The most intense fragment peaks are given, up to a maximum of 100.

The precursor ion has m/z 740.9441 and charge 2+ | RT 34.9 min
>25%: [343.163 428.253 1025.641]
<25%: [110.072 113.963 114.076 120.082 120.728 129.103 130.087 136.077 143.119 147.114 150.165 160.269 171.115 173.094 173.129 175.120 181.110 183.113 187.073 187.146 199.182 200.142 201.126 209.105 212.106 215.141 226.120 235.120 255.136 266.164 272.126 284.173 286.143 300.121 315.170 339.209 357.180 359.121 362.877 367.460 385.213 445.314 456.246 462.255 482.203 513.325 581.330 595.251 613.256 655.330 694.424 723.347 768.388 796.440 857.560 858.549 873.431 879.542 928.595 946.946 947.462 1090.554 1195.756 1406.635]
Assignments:
y1 +K	147.114
y4 +LGK	445.314
y8	857.560
y9 +A	928.595
y10 +P	1025.641
y10^2	513.325
y12 +GI	1195.756
b2 +AD	187.073
b3 +V	286.143
b4 +G	343.163
b5 +I	456.246
y1-H2O	129.103
y1-NH3	130.087
a4	315.170
a5	428.253
internal GI-CO	143.119
internal GI	171.115
internal PAG	226.120
internal DVG	272.126
internal DVGI	385.213
internal PAGLIE	581.330
Proposed peptide: ADVGIPAGLIELGKK
Estimated probability: 99%
Modified residues: none
Monoisotopic mass: 1479.8661 Da
Mass error: +5.1 ppm
Intensity explained: 61%
From protein: L-threonine dehydrogenase (C3Y92_00550, A0A4P6HFU0)
Residues: 336-350
Measured neutral mass: 1479.874 Da
Termini: one end was not made by the enzyme
Residues whose order the peaks leave open: A1-D2, G8-E11, L12-K14

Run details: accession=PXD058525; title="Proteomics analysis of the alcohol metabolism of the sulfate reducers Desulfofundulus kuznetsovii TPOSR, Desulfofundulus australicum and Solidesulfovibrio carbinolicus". Recorded for this sample: material: cells; genotype: wild type; treatment: electron donor: methanol; dose: 20 mM; medium: sulfate basal medium with cobalt and vitamin B12; time: mid-exponential phase. The digest was prepared with trypsin. The instrument was Orbitrap Exploris 480, and the fragmentation method was HCD.